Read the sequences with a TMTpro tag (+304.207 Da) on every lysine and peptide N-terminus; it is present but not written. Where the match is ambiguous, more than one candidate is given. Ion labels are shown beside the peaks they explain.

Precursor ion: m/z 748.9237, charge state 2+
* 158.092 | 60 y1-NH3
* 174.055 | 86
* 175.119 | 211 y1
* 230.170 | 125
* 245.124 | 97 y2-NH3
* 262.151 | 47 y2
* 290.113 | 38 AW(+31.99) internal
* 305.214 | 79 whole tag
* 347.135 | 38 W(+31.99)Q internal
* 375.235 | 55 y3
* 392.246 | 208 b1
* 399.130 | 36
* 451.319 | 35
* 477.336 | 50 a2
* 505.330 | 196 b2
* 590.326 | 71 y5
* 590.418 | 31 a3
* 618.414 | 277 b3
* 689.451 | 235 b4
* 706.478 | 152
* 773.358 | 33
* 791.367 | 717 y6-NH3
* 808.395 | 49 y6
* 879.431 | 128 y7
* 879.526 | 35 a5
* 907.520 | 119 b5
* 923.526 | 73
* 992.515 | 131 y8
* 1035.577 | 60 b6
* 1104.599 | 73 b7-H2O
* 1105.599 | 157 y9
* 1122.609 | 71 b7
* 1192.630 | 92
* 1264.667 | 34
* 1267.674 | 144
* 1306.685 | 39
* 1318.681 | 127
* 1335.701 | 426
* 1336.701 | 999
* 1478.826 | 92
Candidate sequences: {"SLLAW(+31.99)QSLSR": "90%"}
PTMs: dioxidation on W5 | Chemical formula: C60[13C]7H110N16[15N]2O20 | Monoisotopic mass: 1495.8319 Da | Precursor error: +0.6 ppm | Intensity explained: 56% | Cleavages seen: 9 of 9 | Taxon: Mus musculus | Neutral mass: 1495.833 Da | Residues the ladder does not order: none

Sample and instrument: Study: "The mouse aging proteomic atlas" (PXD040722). Sample species: Mus musculus. The sample: strain: C57BL/6J; genotype: wild type; mixed in run: ages 6, 15, 24 and 30 months. Proteins were digested with trypsin. Instrument | Orbitrap Fusion Lumos.